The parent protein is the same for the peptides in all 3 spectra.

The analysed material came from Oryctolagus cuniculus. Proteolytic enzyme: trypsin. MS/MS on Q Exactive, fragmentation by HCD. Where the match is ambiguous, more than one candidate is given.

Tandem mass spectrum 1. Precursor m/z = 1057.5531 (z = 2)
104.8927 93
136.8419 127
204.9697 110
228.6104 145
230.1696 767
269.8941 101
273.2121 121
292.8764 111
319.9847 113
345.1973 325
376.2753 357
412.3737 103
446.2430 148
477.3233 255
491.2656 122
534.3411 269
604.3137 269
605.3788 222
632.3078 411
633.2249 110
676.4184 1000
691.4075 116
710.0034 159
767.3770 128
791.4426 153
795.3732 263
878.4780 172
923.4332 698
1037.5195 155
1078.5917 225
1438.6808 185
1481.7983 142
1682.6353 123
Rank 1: [+229.1629]-DTGEYQITVSN[+0.9840]AAGTK[+229.1629]
Probability correct: 0.99
Other possibilities: none
Fragment matches: 230.1696 (intact tag), 345.1973 (b1+), 376.2753 (y1+), 446.2430 (b2+), 477.3233 (y2+), 534.3411 (y3+), 604.3137 (a4+), 605.3788 (y4+), 632.3078 (b4+), 676.4184 (y5+), 767.3770 (a5+), 791.4426 (y6+), 795.3732 (b5+), 878.4780 (y7+), 923.4332 (b6+), 1078.5917 (y9+), 1438.6808 (b11+)

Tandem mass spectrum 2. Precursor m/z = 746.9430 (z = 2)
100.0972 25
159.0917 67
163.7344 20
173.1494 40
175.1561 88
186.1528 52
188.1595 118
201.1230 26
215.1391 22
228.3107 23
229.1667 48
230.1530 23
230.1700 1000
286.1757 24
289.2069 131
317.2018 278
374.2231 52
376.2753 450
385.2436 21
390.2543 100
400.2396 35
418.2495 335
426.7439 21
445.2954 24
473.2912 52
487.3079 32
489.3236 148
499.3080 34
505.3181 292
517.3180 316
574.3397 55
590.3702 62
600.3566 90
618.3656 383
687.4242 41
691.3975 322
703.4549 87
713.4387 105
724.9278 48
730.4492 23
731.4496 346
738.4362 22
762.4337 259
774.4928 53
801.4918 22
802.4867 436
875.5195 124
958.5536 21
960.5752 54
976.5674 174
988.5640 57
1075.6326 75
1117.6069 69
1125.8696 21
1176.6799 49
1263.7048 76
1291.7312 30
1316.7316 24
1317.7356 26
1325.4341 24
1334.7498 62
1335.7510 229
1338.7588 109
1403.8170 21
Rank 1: [+229.1629]-STVTLAWEK[+229.1629]
Probability correct: 0.99
Other possibilities: none
Fragment matches: 159.0917 (imm W), 201.1230 (int TV), 215.1391 (int TL), 230.1700 (intact tag), 286.1757 (int TLA), 289.2069 (a1+), 317.2018 (b1+), 376.2753 (y1+), 385.2436 (int VTLA), 390.2543 (a2+), 400.2396 (b2-H2O+), 418.2495 (b2+), 487.3079 (y2-H2O+), 489.3236 (a3+), 499.3080 (b3-H2O+), 505.3181 (y2+), 517.3180 (b3+), 590.3702 (a4+), 600.3566 (b4-H2O+), 618.3656 (b4+), 691.3975 (y3+), 703.4549 (a5+), 713.4387 (b5-H2O+), 731.4496 (b5+), 762.4337 (y4+), 774.4928 (a6+), 802.4867 (b6+), 875.5195 (y5+), 958.5536 (y6-H2O+), 960.5752 (a7+), 976.5674 (y6+), 988.5640 (b7+), 1075.6326 (y7+), 1117.6069 (b8+), 1176.6799 (y8+)

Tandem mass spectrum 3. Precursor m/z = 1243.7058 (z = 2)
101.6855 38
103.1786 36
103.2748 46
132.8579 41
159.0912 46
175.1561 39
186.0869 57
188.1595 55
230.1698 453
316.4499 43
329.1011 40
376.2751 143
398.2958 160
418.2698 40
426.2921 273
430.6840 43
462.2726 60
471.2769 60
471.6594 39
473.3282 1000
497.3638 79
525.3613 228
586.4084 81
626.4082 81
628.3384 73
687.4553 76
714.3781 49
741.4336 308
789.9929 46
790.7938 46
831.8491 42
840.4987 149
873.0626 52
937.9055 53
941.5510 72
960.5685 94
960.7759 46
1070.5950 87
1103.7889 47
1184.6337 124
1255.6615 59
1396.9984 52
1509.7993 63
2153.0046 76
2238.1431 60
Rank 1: [+229.1629]-PVVTDVTENAATVSWTLPK[+229.1629]
Probability correct: 0.99
Other possibilities: none
Fragment matches: 159.0912 (imm W), 186.0869 (int NA), 230.1698 (intact tag), 376.2751 (y1+), 398.2958 (a2+), 426.2921 (b2+), 473.3282 (y2+), 497.3638 (a3+), 525.3613 (b3+), 586.4084 (y3+), 626.4082 (b4+), 687.4553 (y4+), 741.4336 (b5+), 840.4987 (b6+), 941.5510 (b7+), 960.5685 (y6+), 1070.5950 (b8+), 1184.6337 (b9+), 1255.6615 (b10+), 1509.7993 (b13-NH3+)

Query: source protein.
Titin (A0A5F9CAU8).